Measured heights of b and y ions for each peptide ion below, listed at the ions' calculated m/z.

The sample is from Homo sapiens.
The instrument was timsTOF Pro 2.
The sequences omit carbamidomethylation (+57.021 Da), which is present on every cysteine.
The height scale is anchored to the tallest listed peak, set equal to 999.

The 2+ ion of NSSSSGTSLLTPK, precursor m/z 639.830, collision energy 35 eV
458.30 999 y4+
571.38 439 y5+
658.41 654 y6+
759.46 523 y7+
816.48 401 y8+
903.51 644 y9+
990.55 467 y10+
1077.58 401 y11+
1164.61 625 y12+

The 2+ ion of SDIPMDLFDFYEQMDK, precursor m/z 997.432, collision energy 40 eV
316.15 607 b3+
413.20 999 b4+
659.27 847 b6+
772.35 253 b7+
813.34 367 y6+
960.41 746 y7+
1075.44 734 y8+
1222.51 303 y9+
1335.59 126 y10+

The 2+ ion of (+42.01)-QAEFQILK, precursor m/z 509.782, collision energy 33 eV
260.20 696 y2+
371.16 528 b3+
373.28 415 y3+
501.34 471 y4+
518.22 999 b4+
646.28 977 b5+
759.37 887 b6+